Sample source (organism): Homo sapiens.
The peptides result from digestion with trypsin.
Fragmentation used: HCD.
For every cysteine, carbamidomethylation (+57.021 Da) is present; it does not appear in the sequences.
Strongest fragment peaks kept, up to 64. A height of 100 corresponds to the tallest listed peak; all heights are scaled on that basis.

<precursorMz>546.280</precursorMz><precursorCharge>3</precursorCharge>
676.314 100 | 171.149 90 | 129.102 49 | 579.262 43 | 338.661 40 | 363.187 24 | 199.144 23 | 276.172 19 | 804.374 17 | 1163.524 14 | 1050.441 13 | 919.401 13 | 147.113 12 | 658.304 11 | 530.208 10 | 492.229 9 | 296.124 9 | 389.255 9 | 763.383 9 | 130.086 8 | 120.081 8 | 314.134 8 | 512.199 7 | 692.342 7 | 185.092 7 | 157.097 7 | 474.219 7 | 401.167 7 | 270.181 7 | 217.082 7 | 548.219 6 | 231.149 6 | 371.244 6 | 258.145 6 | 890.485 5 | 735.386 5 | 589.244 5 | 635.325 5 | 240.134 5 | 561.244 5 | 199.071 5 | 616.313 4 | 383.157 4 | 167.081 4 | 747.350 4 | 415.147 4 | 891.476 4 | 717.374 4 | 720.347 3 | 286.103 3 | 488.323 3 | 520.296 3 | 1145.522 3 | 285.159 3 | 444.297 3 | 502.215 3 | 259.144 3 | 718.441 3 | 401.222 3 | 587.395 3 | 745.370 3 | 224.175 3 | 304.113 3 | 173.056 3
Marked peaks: 120.08 (Imm-F) | 129.10 (y1-H2O) | 130.09 (y1-NH3) | 147.11 (y1) | 157.10 (int(PS-CO)) | 167.08 (int(PS-H2O)) | 171.15 (a2) | 173.06 (int(DG)) | 185.09 (int(PS)) | 199.07 (int(SE-H2O)) | 199.14 (b2) | 217.08 (int(SE)) | 258.15 (y2-H2O) | 276.17 (int(FK)) | 286.10 (int(SES-H2O)) | 296.12 (int(PSE-H2O)) | 304.11 (int(SES)) | 314.13 (int(PSE)) | 338.66 (y6(2+)) | 363.19 (y3) | 389.26 (int(FKL)) | 401.17 (int(PSES)) | 474.22 (y4-H2O) | 488.32 (int(VFKL)) | 492.23 (y4) | 520.30 (int(FKLM)) | 530.21 (int(PSESE)) | 579.26 (y5) | 587.40 (b5) | 658.30 (y6-H2O) | 676.31 (y6) | 747.35 (y7) | 804.37 (y8) | 890.49 (b8) | 919.40 (y9) | 1050.44 (y10) | 1145.52 (y11-H2O) | 1163.52 (y11)
Top hit: VVFKLMDGAPSESEK
Match confidence: 0.99
Close rivals: none
Modified residues: none
Theoretical neutral mass: 1635.8178 Da
Backbone bonds with an ion: 11 of 14
Source protein: Histone-lysine N-methyltransferase SMYD3 (SMYD3, Q9H7B4)
Location: 108-122
Organism: Homo sapiens
Neutral mass: 1635.818 Da